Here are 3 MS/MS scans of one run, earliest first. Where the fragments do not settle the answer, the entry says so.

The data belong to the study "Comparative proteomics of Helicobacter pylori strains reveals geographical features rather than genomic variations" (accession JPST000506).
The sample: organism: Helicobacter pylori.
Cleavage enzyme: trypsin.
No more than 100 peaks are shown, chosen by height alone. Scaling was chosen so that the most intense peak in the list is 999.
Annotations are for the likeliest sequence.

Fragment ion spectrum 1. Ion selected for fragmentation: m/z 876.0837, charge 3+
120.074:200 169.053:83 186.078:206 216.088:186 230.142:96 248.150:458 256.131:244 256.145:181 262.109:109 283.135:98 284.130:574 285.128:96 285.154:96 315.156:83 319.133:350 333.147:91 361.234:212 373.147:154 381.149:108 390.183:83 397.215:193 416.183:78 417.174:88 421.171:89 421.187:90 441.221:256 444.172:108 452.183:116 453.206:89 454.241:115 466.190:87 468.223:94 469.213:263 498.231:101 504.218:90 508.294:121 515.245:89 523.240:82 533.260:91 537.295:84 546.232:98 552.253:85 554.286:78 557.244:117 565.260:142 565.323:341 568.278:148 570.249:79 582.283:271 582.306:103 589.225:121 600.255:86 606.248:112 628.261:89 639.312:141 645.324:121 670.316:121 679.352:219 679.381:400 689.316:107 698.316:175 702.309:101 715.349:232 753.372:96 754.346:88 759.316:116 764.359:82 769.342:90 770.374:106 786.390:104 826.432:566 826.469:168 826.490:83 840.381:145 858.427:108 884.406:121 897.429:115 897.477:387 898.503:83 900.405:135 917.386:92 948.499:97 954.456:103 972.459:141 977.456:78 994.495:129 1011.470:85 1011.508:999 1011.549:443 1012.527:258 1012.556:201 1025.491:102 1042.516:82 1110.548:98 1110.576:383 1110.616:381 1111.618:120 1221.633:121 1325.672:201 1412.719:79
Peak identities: 283.14 = b3, 285.15 = int VNA, 361.23 = y3, 441.22 = a4, 452.18 = b4-NH3, 454.24 = int PWLG, 469.21 = b4, 565.32 = y5, 582.31 = b5, 639.31 = b6, 679.38 = y6, 754.35 = b7, 826.43 = y7, 884.41 = b8-NH3, 897.48 = y8, 954.46 = b9-H2O, 972.46 = b9, 994.50 = y19++, 1011.51 = y9, 1025.49 = b10-H2O, 1110.58 = y10, 1221.63 = y11-NH3, 1325.67 = y12, 1412.72 = y13
Peptide candidates:
1) ANPWLGN(+0.98)FAAGNSSQVNAFNGFITK	favoured
2) ANPWLGNFAAGNSSQVNAFNGFITK picked at isotope +1	outside chance

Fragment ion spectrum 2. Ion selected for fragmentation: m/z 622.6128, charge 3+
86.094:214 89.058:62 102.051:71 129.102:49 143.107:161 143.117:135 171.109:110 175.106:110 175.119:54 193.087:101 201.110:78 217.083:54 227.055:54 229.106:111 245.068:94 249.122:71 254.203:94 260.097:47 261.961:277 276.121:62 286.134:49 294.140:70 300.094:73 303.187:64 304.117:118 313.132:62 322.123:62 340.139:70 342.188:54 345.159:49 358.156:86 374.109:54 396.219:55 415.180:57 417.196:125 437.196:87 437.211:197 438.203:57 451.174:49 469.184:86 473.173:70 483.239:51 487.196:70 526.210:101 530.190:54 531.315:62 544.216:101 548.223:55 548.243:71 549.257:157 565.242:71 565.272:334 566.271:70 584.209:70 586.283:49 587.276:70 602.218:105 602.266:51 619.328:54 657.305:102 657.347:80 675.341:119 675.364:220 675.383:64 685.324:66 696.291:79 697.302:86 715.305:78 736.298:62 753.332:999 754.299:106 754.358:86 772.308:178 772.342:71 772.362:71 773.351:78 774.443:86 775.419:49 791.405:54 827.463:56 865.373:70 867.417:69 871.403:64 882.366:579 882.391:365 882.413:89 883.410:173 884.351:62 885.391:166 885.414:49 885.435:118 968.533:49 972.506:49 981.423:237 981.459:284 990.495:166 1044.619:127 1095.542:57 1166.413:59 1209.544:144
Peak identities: nothing assigned
Peptide candidates: no reliable match

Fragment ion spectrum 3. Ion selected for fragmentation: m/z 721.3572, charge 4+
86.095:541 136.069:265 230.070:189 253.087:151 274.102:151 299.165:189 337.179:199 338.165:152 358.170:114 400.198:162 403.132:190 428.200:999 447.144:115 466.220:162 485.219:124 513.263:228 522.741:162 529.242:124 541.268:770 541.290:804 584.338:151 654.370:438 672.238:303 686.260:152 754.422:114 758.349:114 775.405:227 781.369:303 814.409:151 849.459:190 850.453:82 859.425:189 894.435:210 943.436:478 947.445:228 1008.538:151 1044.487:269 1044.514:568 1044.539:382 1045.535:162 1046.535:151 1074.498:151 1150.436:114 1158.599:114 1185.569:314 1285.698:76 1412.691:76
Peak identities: 86.10 = immonium L/I, 274.10 = int SGE, 299.17 = b2, 541.29 = b4, 654.37 = b5, 775.41 = y7, 814.41 = b6, 849.46 = y16++, 943.44 = b7, 947.45 = y9, 1044.51 = y10, 1185.57 = b9, 1412.69 = y13-H2O
Peptide candidates:
1) (+57.02)-LQEIIC(+57.02)EIEPGLC(+57.02)LIPGDSGEEILK	uncertain